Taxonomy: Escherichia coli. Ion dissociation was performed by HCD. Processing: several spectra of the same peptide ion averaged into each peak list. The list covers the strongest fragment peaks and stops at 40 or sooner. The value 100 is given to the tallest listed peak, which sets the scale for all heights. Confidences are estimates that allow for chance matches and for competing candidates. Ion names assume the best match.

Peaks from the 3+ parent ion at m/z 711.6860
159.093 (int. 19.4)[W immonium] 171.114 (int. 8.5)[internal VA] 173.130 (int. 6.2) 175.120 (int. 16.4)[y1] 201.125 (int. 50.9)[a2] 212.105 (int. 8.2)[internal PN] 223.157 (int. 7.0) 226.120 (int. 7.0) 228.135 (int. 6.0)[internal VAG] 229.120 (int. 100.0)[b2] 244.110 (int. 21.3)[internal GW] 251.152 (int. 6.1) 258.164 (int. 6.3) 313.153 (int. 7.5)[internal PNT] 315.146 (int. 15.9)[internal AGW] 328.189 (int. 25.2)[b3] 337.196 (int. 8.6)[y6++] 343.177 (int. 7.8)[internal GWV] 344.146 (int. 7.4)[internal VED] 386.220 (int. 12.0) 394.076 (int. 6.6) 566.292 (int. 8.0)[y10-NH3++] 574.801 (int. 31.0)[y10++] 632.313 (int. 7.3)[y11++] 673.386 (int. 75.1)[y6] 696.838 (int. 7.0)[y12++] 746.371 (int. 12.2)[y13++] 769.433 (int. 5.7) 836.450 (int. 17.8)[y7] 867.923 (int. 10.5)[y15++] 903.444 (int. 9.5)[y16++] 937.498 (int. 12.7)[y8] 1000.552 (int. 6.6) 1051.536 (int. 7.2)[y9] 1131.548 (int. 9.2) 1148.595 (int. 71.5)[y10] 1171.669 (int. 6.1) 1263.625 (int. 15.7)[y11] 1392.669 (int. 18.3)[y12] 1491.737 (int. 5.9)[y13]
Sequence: VEVAGWVEDPNTYPMAAKR
Confidence in the match: firm
Other contenders: nothing close
Theoretical neutral mass: 2132.0361 Da
Backbone bonds with an ion: 12 of 18
Residues the ladder does not order: V1-E2, G5-W6, P14-K18